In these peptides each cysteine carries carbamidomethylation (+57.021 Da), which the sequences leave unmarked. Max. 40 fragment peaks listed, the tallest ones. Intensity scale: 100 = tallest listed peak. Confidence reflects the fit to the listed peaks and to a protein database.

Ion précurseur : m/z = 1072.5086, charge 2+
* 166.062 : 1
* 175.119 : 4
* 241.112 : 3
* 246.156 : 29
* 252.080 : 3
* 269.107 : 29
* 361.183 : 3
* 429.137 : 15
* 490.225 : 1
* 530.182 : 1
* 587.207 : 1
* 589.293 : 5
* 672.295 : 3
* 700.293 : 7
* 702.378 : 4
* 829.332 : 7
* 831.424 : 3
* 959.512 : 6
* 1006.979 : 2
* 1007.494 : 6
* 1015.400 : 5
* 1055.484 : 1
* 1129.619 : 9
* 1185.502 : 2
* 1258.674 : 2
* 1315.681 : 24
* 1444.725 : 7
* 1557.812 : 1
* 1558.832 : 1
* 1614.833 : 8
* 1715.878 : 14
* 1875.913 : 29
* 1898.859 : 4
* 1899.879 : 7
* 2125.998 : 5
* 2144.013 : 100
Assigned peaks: 2144.013 -> precursor | 269.107 -> b2 | 246.156 -> y2 | 1875.913 -> y17 | 1315.681 -> y12 | 429.137 -> b3 | 1715.878 -> y16 | 1129.619 -> y10 | 1614.833 -> y15 | 1444.725 -> y13 | 829.332 -> b7 | 700.293 -> b6 | 959.512 -> y8 | 1015.400 -> b9 | 589.293 -> y5 | 1898.859 -> b17 | 175.119 -> y1 | 702.378 -> y6 | 241.112 -> a2 | 831.424 -> y7 | 672.295 -> a6 | 361.183 -> y3 | 1185.502 -> b11 | 1258.674 -> y11 | 490.225 -> y4 | 587.207 -> b5 | 1557.812 -> y14 | 530.182 -> b4
First choice: MHCTGLEGEGIKEIVEDAR
ID confidence: 99%
PTMs: only the fixed ones | Molecular formula: C88H146N26O32S2 | Theoretical neutral mass: 2143.0038 Da | Matched intensity: 92% | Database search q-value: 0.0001 | Source protein: Ferritin, Dps family protein (dps3, A0A060HM71) | Position in protein: 55-73 | Species: Nitrososphaera viennensis | Neutral mass: 2143.003 Da | Residues whose order the peaks leave open: M1-H2, G10-I11

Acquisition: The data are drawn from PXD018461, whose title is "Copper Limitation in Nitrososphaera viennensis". Source organism: Nitrososphaera viennensis EN76. The digest was prepared with trypsin. Spectrometer: Q Exactive Plus. Charge deconvolution was applied to those fragments whose charge was readable.